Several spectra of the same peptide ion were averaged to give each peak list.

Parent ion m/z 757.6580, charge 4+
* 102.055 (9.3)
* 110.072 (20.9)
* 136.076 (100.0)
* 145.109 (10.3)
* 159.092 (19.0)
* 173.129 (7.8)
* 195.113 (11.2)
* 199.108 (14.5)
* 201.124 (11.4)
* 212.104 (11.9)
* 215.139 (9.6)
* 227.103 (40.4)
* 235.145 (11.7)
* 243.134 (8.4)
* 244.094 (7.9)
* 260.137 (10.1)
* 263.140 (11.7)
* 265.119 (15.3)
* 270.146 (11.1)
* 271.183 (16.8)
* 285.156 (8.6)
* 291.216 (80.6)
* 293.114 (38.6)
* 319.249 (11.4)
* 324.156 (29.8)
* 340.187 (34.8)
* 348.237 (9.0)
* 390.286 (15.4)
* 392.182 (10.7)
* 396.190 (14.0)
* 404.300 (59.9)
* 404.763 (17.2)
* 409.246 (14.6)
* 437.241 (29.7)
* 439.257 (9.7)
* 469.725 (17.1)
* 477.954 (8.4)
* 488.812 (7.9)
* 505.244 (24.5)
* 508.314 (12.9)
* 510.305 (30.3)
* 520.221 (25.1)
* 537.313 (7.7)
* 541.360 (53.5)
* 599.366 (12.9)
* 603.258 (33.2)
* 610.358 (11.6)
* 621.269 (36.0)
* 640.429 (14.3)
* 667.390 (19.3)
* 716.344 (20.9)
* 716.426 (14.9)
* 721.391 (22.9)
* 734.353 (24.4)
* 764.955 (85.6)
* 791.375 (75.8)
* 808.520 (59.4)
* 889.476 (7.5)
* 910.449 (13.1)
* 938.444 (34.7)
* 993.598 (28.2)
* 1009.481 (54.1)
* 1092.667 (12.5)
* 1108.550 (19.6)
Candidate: (+144.10)-DMETIGFAVYEVPPELVGQPAVHLK(+144.10)
P(correct): 99%
Not ruled out: nothing close
Molecular formula: C134[13C]6H219N31[15N]2O39S; Calculated mass: 3026.6031 Da; Explained intensity: 82%; Bond coverage: 17 of 24; Residues whose order the peaks leave open: M2-E3, Y10-V12, P14-L16, G18-Q19, P20-A21
Fragment annotation: 291.216 y(1), 404.300 y(2), 541.360 y(3), 271.183 y(3)++, 640.429 y(4), 808.520 y(6), 404.763 y(6)++, 993.598 y(8), 1092.667 y(9), 716.426 y(12)++, 477.954 y(12)+++, 764.955 y(13)++, 510.305 y(13)+++, 260.137 b(1), 520.221 b(3), 621.269 b(4), 734.353 b(5), 791.375 b(6), 938.444 b(7), 1009.481 b(8), 1108.550 b(9), 603.258 b(4)-H2O, 716.344 b(5)-H2O, 910.449 a(7), 195.113 int. PP, 199.108 int. PE-CO, 215.139 int. TI, 227.103 int. PE, 235.145 int. VY-CO, 243.134 int. EL, 263.140 int. VY, 265.119 int. YE-CO, 285.156 int. VGQ, 293.114 int. YE, 324.156 int. PPE, 340.187 int. PEL, 392.182 int. VYE, 437.241 int. PPEL, 439.257 int. PELV, 102.055 E immonium, 110.072 H immonium, 136.076 Y immonium, 145.109 intact tag

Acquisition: The biological source of the sample is Plasmodium falciparum. The technique used to fragment the peptides was HCD.